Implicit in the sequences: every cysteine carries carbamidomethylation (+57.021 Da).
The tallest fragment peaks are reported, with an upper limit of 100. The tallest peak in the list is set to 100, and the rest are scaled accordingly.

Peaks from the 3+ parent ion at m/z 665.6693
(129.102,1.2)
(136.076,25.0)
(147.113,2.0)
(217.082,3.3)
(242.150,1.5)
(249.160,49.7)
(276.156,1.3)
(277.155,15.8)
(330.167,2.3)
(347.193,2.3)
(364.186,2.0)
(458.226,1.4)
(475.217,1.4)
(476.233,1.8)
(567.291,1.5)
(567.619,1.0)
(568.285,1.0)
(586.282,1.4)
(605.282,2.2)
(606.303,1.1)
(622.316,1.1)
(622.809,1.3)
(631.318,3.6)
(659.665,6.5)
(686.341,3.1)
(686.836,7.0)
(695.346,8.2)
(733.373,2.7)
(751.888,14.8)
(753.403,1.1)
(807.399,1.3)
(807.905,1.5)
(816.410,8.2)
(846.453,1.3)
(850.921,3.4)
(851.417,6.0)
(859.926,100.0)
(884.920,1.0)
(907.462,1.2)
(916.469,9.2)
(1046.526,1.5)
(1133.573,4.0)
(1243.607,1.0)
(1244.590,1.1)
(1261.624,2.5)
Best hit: YLSELQQSEALKEEAEK, probability 99%
PTMs: none
Monoisotopic mass: 1993.9844 Da
Bond coverage: 15 of 16
Precursor neutral mass: 1993.986 Da
Peak identities: 129.102: y1-H2O; 136.076: Imm-Y; 147.113: y1; 217.082: internal SE; 242.150: internal LQ; 249.160: a2; 276.156: y2; 277.155: b2; 330.167: y3-NH3; 347.193: y3; 364.186: b3; 458.226: y4-H2O; 475.217: b4-H2O; 476.233: y4; 567.291: y10(2+); 605.282: y5; 622.316: y11-H2O(2+); 622.809: y11-NH3(2+); 631.318: y11(2+); 659.665: prec-H2O(3+); 686.341: y12-H2O(2+); 686.836: y12-NH3(2+); 695.346: y12(2+); 733.373: y6; 751.888: y13(2+); 807.399: y14-H2O(2+); 807.905: y14-NH3(2+); 816.410: y14(2+); 846.453: y7; 850.921: y15-H2O(2+); 851.417: b15-H2O(2+); 859.926: y15(2+); 907.462: y16-H2O(2+); 916.469: y16(2+); 1046.526: y9; 1133.573: y10; 1243.607: y11-H2O; 1244.590: y11-NH3; 1261.624: y11

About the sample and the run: Sample details: run type: standard. Note that fragmentation was by HCD. Sample: chemically synthesised peptides.